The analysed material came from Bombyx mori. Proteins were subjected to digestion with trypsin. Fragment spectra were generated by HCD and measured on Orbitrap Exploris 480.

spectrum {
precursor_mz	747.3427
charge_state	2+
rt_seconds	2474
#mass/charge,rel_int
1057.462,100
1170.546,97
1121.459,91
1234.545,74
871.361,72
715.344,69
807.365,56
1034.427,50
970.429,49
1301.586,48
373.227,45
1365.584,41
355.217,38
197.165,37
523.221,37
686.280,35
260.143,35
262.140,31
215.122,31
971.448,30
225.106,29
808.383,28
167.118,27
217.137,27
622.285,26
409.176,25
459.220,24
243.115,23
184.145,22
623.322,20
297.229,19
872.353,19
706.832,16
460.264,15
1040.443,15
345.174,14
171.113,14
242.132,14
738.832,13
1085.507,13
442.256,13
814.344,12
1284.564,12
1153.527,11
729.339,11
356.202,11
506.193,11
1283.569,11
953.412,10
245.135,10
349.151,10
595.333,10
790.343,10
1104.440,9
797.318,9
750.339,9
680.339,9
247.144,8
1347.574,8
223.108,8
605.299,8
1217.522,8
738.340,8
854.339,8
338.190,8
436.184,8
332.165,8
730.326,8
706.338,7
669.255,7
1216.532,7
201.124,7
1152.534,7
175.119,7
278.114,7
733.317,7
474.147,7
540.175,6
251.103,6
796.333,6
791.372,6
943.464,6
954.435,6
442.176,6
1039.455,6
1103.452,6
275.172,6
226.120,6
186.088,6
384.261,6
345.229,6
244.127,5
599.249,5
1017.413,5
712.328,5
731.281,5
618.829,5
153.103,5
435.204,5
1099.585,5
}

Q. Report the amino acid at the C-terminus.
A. It is lysine (K).

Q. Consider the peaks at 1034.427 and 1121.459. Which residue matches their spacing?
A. Difference 87.032, in line with serine (S) (residue mass 87.032).

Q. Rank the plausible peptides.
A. KMLSYGQYNM[+15.9949]DK
P(correct): 99%
Runners-up: none found

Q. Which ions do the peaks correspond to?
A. int. GQ (186.088); int. LS (201.124); int. SY-CO (223.108); b2-H2O (242.132); b2-NH3 (243.115); y2-H2O (244.127); int. SY (251.103); b2 (260.143); y2 (262.140); int. YN (278.114); b6-NH3++ (332.165); a3 (345.229); int. YGQ (349.151); b3-H2O (355.217); b3-NH3 (356.202); b3 (373.227); y3 (409.176); y7++ (436.184); y4-CH4SO (459.220); b4 (460.264); y4-NH3 (506.193); y4 (523.221); int. YNM[+15.9949]D (540.175); y5-CH4SO (622.285); b5 (623.322); y5-NH3 (669.255); b6 (680.339); y5 (686.280); p-CH4SO++ (715.344); p-H2O++ (738.340); p-NH3++ (738.832); y6-CH4SO (750.339); b7-NH3 (791.372); y6-H2O (796.333); y6-NH3 (797.318); y7-CH4SO (807.365); y6 (814.344); y7-NH3 (854.339); y7 (871.361); b8-NH3 (954.435); y8-CH4SO (970.429); y8 (1034.427); y9-CH4SO (1057.462); b9 (1085.507); y9-H2O (1103.452); y9-NH3 (1104.440); y9 (1121.459); y10-CH4SO (1170.546); y10-H2O (1216.532); y10-NH3 (1217.522); y10 (1234.545); b11-CH4SO (1283.569); b11-CH4SO isotope (1284.564); y11-CH4SO (1301.586); b11 (1347.574); y11 (1365.584)

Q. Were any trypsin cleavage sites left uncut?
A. 1 altogether: after K1.

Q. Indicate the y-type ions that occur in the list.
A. y2, y3, y4, y5, y6, y7, y8, y9, y10 and y11.